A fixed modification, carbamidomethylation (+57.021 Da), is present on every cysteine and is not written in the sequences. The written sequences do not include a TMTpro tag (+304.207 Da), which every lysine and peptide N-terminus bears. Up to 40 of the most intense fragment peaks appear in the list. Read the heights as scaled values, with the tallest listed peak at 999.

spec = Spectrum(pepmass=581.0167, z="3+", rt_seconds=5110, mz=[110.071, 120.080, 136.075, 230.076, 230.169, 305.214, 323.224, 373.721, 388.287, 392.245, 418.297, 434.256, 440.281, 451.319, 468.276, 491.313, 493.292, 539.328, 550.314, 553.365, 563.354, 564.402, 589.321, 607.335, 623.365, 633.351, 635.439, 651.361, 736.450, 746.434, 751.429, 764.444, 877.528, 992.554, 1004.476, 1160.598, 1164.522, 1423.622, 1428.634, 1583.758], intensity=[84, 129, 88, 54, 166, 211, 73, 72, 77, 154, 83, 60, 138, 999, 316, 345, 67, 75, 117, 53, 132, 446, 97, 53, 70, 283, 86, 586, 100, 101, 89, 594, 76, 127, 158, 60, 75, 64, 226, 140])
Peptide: STGTLLN[Deamidated]NAIK [fairly high]
Error: +0.2 ppm
Intensity explained: 60%
Bonds covered: 10 of 10
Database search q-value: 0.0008
Protein: Alpha-2-macroglobulin (A2M, Q7SIH1)
Protein positions: 1119-1129
Fragment matches:
y1 +K 451.319
y2 +I 564.402
y3 +A 635.439
b1 +S 392.245
b2 +T 493.292
b3 +G 550.314
b4 +T 651.361
b5 +L 764.444
b6 +L 877.528
b7 +N[Deamidated] 992.554
b4-H2O 633.351
b5-H2O 746.434
b9-NH3 1160.598
a4 623.365
a5 736.450
int N[Deamidated]N 230.076
intact tag 305.214

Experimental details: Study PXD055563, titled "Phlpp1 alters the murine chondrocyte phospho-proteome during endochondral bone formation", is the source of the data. Derived from Mus musculus. Recorded for this sample: material: chondrocytes; extract: total protein (unenriched); fraction: 12. The digest was prepared with trypsin. Instrument for these spectra: Orbitrap Fusion Lumos.